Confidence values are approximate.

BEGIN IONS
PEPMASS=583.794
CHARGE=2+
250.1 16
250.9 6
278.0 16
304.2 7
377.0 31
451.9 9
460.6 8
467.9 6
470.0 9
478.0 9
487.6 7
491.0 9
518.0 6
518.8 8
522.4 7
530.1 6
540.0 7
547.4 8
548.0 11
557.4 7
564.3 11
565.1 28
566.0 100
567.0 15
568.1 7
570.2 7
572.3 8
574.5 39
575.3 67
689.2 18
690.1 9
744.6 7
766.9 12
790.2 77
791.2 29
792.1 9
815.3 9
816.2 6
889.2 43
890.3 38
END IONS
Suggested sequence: NYVTGNTIER 95%
Mods: none | Formula: C49H79N15O18 | Monoisotopic mass: 1165.5728 Da | Bonds covered: 4 of 9 | Protein match: Elongation factor P (KP509_24G041300, A0A8T2RU18) | Protein positions: 92-101 | Taxon: Ceratopteris richardii | Order taken from the database: N1-Y2, G5-I8, E9-R10
Peak labels:
250.1	a2
278.0	b2
304.2	y2
377.0	b3
478.0	b4
574.5	prec-18(2+)
689.2	y6
690.1	y6+i
790.2	y7
791.2	y7+i
889.2	y8

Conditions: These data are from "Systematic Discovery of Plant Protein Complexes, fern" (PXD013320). The sample was obtained from Ceratopteris richardii. The digesting enzyme was trypsin. Which instrument? Orbitrap Fusion. MS2 resolution: low (0.5 m/z tolerance).